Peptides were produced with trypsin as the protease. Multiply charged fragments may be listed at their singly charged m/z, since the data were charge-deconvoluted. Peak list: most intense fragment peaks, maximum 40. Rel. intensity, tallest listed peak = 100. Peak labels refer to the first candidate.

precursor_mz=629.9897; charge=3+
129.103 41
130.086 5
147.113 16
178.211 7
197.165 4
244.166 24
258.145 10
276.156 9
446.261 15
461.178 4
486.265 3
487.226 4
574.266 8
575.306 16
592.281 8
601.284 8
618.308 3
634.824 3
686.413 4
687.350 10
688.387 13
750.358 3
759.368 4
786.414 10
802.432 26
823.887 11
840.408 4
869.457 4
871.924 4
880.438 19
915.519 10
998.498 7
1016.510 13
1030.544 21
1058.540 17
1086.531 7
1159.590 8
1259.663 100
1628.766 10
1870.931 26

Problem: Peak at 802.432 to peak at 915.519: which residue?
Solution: A difference of 113.087 is observed; it matches leucine or isoleucine (L/I), residue mass 113.084.

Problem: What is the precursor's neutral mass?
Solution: (m/z − 1.00728) × 3 = 1886.947 Da.

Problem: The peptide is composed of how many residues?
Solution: It has 16 residues.

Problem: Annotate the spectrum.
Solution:
y1-H2O 129.10
y7 802.43
y9 1030.54
y15^2+ 880.44
a9 1058.54
y5 575.31
y1 147.11
y4 446.26
y6 688.39
y14^2+ 823.89
y14-H2O 1628.77
y8 915.52
y2-H2O 258.15
y2 276.16
b10-NH3^2+ 592.28
b5 601.28
y10 1159.59
b9 1086.53
y1-NH3 130.09
y15-NH3^2+ 871.92
y13^2+ 759.37
b7-H2O 840.41
b8^2+ 487.23
b13^2+ 750.36
b4 486.27

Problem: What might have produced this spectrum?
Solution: KLEDDKEDLNLEGLEK
How sure: secure

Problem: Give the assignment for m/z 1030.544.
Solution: m/z 1030.544 is labelled y9, which refers to the last 9 residues (DLNLEGLEK), charge 1+.

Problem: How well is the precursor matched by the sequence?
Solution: Calc. m/z 629.9897, error 0.0 ppm.

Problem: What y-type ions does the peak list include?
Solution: y1, y2, y4, y5, y6, y7, y8, y9, y10, y13, y14 and y15.

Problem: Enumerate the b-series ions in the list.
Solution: b4, b5, b8, b9 and b13.